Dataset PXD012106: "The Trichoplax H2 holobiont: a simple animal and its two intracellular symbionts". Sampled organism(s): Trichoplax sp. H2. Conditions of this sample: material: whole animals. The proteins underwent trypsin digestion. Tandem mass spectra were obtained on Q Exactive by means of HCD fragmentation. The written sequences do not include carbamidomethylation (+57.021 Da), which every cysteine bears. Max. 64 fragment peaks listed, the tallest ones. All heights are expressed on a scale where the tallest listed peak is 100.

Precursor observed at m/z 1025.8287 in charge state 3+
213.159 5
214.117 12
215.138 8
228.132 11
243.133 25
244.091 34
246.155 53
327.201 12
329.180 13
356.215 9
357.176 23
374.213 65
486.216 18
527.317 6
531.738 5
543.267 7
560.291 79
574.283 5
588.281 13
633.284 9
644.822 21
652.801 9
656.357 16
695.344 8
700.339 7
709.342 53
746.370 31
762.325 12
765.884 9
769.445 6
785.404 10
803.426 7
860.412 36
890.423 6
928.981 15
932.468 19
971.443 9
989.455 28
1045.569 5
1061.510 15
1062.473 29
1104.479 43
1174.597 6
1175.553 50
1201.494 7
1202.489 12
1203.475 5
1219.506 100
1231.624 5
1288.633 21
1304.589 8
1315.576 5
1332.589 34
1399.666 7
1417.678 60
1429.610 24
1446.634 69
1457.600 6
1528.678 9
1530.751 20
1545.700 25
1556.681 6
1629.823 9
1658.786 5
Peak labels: {"int IV": 213.159, "int VN": 214.117, "int LE-CO": 215.138, "int NL": 228.132, "int LE": 243.133, "b3": 244.091, "y2": 246.155, "int IVN": 327.201, "a4": 329.180, "int ILE": 356.215, "b4": 357.176, "y3": 374.213, "b5": 486.216, "b10^2": 531.738, "y4-NH3": 543.267, "y4": 560.291, "b11^2": 588.281, "b6": 633.284, "b12^2": 644.822, "b13-H2O^2": 700.339, "b13^2": 709.342, "y5": 746.370, "b7": 762.325, "b14^2": 765.884, "y6": 860.412, "b8": 890.423, "b17^2": 928.981, "y7-H2O": 971.443, "y7": 989.455, "b10": 1062.473, "y8": 1104.479, "b11": 1175.553, "y9-H2O": 1201.494, "y9-NH3": 1202.489, "y9": 1219.506, "b12": 1288.633, "y10": 1332.589, "b13-H2O": 1399.666, "b13": 1417.678, "y11-NH3": 1429.610, "y11": 1446.634, "y12-NH3": 1528.678, "b14": 1530.751, "y12": 1545.700, "b15": 1629.823, "y13": 1658.786}
Potential peptides:
1) DAGLEFEKGDILEIVNLDDENWWQAR | 99%
Mods: none
Calculated monoisotopic mass: 3074.4621 Da
Mass error: +0.7 ppm
Explained intensity: 89%
Backbone bonds with an ion: 21 of 25
From protein: MAGUK p55 subfamily member 2 (TRIADDRAFT_63748, B3RRY4)
Measured neutral mass: 3074.464 Da
Order taken from the database: D1-G3, G9-D10, A25-R26